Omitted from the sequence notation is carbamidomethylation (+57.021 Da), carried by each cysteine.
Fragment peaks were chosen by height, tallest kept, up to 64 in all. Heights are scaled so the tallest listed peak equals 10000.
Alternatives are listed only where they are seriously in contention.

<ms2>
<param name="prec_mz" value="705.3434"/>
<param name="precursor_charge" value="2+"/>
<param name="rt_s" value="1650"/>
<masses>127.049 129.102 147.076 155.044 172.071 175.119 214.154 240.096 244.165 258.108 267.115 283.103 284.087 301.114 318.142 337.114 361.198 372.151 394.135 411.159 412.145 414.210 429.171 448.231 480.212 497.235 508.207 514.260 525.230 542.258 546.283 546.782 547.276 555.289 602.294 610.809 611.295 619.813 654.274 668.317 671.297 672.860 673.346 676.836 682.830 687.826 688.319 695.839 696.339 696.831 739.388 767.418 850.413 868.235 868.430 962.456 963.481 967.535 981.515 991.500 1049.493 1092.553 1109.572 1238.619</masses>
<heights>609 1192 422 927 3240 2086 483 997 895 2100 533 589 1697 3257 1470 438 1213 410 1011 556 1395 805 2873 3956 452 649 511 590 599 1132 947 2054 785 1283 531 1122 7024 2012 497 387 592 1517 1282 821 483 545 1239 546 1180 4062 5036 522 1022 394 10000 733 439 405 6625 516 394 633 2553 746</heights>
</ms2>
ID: GNEQIEKYSWR (99%)
Chemical formula: C62H92N18O20
Calculated mass: 1408.6735 Da
Precursor mass error: -0.9 ppm
Bonds covered: 10 of 10
Marked peaks: 155.044 -> b2-NH3+, 172.071 -> b2+, 175.119 -> y1+, 240.096 -> EQ-H2O internal, 258.108 -> EQ internal, 283.103 -> b3-H2O+, 284.087 -> b3-NH3+, 301.114 -> b3+, 361.198 -> y2+, 372.151 -> NEQ internal, 411.159 -> b4-H2O+, 412.145 -> b4-NH3+, 429.171 -> b4+, 448.231 -> y3+, 514.260 -> a5+, 525.230 -> b5-NH3+, 542.258 -> b5+, 546.283 -> y8-H2O++, 546.782 -> y8-NH3++, 555.289 -> y8++, 610.809 -> y9-H2O++, 611.295 -> y4+, 619.813 -> y9++, 654.274 -> b6-NH3+, 668.317 -> y10-NH3++, 671.297 -> b6+, 676.836 -> y10++, 696.339 -> prec-H2O++, 696.831 -> prec-NH3++, 739.388 -> y5+, 850.413 -> y6-H2O+, 868.430 -> y6+, 962.456 -> b8+, 981.515 -> y7+, 1049.493 -> b9+, 1092.553 -> y8-NH3+, 1109.572 -> y8+, 1238.619 -> y9+

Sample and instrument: Recorded for this sample: run type: standard. Fragmentation technique: HCD. No biological sample was used; the peptides were synthesised.